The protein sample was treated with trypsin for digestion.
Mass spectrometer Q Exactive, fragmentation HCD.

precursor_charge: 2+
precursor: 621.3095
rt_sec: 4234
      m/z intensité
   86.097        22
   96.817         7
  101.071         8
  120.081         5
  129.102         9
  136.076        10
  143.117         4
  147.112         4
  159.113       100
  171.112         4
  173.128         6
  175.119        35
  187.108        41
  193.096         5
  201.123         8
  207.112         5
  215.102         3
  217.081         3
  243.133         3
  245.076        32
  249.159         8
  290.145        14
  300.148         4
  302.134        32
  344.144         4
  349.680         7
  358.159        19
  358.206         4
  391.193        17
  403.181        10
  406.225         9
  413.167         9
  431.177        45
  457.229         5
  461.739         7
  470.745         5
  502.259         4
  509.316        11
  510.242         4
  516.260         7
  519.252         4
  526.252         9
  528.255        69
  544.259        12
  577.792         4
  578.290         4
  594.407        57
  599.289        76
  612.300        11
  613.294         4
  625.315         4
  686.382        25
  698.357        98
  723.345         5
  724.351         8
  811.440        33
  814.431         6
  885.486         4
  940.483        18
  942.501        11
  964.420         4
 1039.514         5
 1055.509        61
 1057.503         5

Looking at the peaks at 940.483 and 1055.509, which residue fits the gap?
Taking the difference yields 115.026, in agreement with aspartate (D), residue mass 115.027.

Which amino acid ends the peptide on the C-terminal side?
R, arginine.

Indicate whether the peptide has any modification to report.
No, there is none to report.

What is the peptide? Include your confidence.
SVDEIVAHTDR [99%]

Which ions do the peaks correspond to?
[(86.097, "imm(L/I)"), (143.117, "internal-VA-CO"), (159.113, "a2"), (171.112, "internal-VA"), (175.119, "y1"), (187.108, "b2"), (215.102, "internal-VD"), (217.081, "internal-TD"), (243.133, "internal-EI"), (245.076, "internal-DE"), (290.145, "y2"), (300.148, "y5++"), (302.134, "b3"), (344.144, "internal-VDE"), (349.680, "y6++"), (358.159, "internal-DEI"), (391.193, "y3"), (403.181, "a4"), (406.225, "y7++"), (413.167, "b4-H2O"), (431.177, "b4"), (457.229, "internal-VDEI"), (461.739, "y8-H2O++"), (470.745, "y8++"), (510.242, "y4-H2O"), (519.252, "y9-H2O++"), (526.252, "b5-H2O"), (528.255, "y4"), (544.259, "b5"), (577.792, "y10++"), (578.290, "y10++ isotope"), (599.289, "y5"), (612.300, "prec-H2O++"), (625.315, "b6-H2O"), (698.357, "y6"), (811.440, "y7"), (940.483, "y8"), (1055.509, "y9")]

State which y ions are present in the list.
y1, y2, y3, y4, y5, y6, y7, y8, y9 and y10.

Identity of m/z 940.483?
That peak, m/z 940.483, is y8: the last 8 residues (EIVAHTDR), charge 1+.